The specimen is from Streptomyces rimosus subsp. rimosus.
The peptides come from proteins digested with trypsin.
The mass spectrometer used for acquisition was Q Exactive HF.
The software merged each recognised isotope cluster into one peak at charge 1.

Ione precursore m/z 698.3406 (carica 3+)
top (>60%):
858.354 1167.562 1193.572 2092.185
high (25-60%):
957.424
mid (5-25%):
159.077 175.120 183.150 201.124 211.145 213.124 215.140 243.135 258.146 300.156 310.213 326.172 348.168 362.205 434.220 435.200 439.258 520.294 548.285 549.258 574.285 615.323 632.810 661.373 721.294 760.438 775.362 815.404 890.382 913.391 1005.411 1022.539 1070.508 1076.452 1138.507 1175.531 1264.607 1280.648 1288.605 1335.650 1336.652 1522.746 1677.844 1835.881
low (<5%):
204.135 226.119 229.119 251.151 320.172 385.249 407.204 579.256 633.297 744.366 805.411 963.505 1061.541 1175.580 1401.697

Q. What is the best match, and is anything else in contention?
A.
#1 SAVPEAHILVADDNSPDGTGK	99%

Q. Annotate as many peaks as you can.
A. 159.077 (b_2) | 204.135 (y_2) | 258.146 (b_3) | 362.205 (y_4) | 574.285 (y_6) | 579.256 (y_12-H2O++) | 775.362 (y_8) | 890.382 (y_9) | 1005.411 (y_10) | 1076.452 (y_11) | 1175.531 (y_12) | 1288.605 (y_13) | 1401.697 (y_14) | 1835.881 (y_18)

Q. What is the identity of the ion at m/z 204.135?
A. For m/z 204.135, the assignment is y_2: the last 2 residues (GK), charge 1+.

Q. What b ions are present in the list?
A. b2 and b3.

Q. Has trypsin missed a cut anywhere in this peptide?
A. Missed sites: 0.

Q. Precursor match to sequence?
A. m/z (calc) = 698.3430; error = -3.5 ppm.